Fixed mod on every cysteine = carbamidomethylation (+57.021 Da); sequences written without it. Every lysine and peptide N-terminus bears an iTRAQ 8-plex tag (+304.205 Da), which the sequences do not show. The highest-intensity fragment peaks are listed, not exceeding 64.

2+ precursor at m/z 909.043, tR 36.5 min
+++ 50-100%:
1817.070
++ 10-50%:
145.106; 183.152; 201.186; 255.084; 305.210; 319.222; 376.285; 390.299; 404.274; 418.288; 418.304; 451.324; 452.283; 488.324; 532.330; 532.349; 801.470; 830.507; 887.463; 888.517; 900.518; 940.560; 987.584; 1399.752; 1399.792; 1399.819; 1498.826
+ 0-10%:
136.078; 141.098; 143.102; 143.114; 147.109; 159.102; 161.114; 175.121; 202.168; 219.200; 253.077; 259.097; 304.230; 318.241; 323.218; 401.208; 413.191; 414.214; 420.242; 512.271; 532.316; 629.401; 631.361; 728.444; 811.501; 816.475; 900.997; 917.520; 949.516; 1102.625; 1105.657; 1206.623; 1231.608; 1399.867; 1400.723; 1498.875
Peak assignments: 175.12 -> y(1) +R | 488.32 -> y(4) +LTV | 801.47 -> y(7) +VVD | 888.52 -> y(8) +S | 987.58 -> y(9) +V | 1102.63 -> y(10) +D | 404.27 -> b(1) +V | 830.51 -> b(5) | 376.29 -> a(1) | 900.52 -> prec-17^2+ | 1817.07 -> prec
What it could be:
  VPTIDVSVVDLTVR, probability 0.99
PTMs: only the fixed ones | Explained intensity: 29% | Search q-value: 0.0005 | Stretches of unproven order: P2-I4, V8-D10, L11-V13

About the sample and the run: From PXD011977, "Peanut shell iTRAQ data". Sample organism: Arachis hypogaea. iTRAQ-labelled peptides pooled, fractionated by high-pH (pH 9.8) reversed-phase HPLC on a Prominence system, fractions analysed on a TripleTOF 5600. enzyme=trypsin. The mass spectrometer was TripleTOF 5600.